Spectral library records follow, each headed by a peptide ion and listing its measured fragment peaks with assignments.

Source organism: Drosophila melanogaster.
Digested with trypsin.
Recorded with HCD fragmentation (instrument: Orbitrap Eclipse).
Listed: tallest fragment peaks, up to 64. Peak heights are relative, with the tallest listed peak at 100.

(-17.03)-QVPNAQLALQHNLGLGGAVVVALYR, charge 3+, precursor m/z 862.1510
* 175.119 -> 9 "y1"
* 184.108 -> 5 "internal PN-CO"
* 212.103 -> 33 "internal PN"
* 228.134 -> 6 "internal NL"
* 283.140 -> 22 "internal PNA"
* 285.156 -> 6 "internal NLG"
* 300.167 -> 7
* 338.182 -> 8 "y2"
* 394.172 -> 9
* 411.198 -> 38 "internal PNAQ"
* 422.203 -> 9 "b4"
* 451.266 -> 5 "y3"
* 487.264 -> 5
* 493.241 -> 31 "b5"
* 522.303 -> 20 "y4"
* 524.281 -> 8 "internal PNAQL"
* 530.289 -> 6
* 544.285 -> 20
* 564.287 -> 5
* 586.831 -> 5
* 595.319 -> 8 "internal PNAQLA"
* 600.827 -> 9
* 620.825 -> 8
* 621.302 -> 9 "b6"
* 621.371 -> 36 "y5"
* 629.337 -> 14
* 663.362 -> 6
* 677.371 -> 9
* 705.877 -> 5 "b13²⁺"
* 706.377 -> 8 "b13²⁺ M+1"
* 720.439 -> 51 "y6"
* 734.384 -> 34 "b7"
* 764.419 -> 5
* 769.942 -> 9 "y15²⁺"
* 770.442 -> 11 "y15²⁺ M+1"
* 778.919 -> 5
* 786.442 -> 6
* 792.446 -> 6
* 805.420 -> 10 "b8"
* 819.507 -> 35 "y7"
* 824.966 -> 5
* 847.475 -> 10
* 890.532 -> 13
* 891.017 -> 5
* 917.522 -> 6 "y18-NH3²⁺"
* 926.031 -> 10 "y18²⁺"
* 926.534 -> 13 "y18²⁺ M+1"
* 947.564 -> 31 "y9"
* 982.572 -> 12 "y19²⁺"
* 1004.586 -> 100 "y10"
* 1038.092 -> 13 "y20-NH3²⁺"
* 1046.594 -> 9 "y20²⁺"
* 1082.119 -> 10 "y21²⁺"
* 1117.670 -> 19 "y11"
* 1139.641 -> 6
* 1174.691 -> 58 "y12"
* 1287.774 -> 14 "y13"
* 1297.660 -> 13 "b12"
* 1401.817 -> 13 "y14"
* 1410.744 -> 10 "b13"
* 1467.766 -> 19 "b14"
* 1538.875 -> 5 "y15"
* 1539.884 -> 5 "y15 M+1"
* 1580.846 -> 5 "b15"
How sure: confident, 99%